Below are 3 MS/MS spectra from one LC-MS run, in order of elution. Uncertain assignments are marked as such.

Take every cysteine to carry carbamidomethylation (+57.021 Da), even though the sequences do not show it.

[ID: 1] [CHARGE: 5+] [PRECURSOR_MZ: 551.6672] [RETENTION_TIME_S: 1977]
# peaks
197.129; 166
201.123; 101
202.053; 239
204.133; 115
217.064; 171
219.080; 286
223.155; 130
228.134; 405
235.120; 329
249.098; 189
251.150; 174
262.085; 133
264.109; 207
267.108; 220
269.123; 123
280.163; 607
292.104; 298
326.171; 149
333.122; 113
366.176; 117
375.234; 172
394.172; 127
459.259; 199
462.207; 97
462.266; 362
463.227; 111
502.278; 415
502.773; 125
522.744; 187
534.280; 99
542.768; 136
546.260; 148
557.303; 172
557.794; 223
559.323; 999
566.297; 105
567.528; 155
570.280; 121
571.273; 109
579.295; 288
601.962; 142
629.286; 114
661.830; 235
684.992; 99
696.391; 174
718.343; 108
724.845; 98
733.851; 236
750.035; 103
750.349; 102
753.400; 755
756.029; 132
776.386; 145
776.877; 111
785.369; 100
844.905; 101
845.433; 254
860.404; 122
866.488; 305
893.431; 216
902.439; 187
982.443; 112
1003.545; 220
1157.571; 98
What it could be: unassigned
Measured neutral mass: 2753.300 Da

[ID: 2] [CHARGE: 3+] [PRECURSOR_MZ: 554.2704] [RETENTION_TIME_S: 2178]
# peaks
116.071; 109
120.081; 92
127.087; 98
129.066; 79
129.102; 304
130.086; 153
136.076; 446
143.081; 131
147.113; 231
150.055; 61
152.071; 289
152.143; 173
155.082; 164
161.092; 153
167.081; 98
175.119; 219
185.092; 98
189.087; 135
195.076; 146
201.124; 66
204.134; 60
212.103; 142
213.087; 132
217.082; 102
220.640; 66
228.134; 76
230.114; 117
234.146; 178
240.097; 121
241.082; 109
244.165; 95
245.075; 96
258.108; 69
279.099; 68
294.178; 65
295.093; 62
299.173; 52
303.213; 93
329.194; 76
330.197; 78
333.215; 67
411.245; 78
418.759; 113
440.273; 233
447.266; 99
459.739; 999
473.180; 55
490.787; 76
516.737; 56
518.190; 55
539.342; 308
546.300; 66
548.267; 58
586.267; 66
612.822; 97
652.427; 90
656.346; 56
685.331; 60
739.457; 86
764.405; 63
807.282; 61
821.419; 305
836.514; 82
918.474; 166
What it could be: no peptide assigned
Measured neutral mass: 1659.789 Da

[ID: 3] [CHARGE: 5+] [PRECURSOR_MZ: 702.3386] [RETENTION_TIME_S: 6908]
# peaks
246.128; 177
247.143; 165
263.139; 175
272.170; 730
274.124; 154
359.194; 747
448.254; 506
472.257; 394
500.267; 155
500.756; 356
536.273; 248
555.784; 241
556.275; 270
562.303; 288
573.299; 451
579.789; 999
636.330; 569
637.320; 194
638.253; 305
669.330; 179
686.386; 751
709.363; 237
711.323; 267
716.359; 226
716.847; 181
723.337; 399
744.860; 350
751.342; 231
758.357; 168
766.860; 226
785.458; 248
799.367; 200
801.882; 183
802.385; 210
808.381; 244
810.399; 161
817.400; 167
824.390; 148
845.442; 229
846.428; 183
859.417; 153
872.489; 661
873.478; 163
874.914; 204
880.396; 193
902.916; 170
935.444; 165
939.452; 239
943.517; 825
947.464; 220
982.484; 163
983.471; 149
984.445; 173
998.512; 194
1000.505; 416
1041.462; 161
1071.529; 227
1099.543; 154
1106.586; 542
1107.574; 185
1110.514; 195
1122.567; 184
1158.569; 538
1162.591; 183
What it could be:
  GLTPGLHGFHVHQYGDSTNGCISAGPHFNPFGK isolated at M+1, probability 85%
Calculated monoisotopic mass: 3505.6374 Da; Intensity explained: 31%; Cleavages seen: 11 of 32; Measured neutral mass: 3506.657 Da (M+1 peak)
Annotation: y4 (448.254), b10-H2O^2 (500.267), y9^2 (500.756), y10^2 (536.273), y5 (562.303), y11^2 (579.789), y12^2 (636.330), y6 (709.363), y13^2 (716.359), y14^2 (744.860), y15^2 (801.882), y15^2 13C (802.385), y7 (846.428), y9-NH3 (983.471), y9 (1000.505), y10 (1071.529), y11 (1158.569)

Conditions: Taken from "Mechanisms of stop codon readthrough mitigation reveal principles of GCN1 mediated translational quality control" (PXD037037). The study's record names Caenorhabditis elegans and Homo sapiens. Proteins were cut into peptides with trypsin. How were the spectra acquired? On Q Exactive HF, using HCD.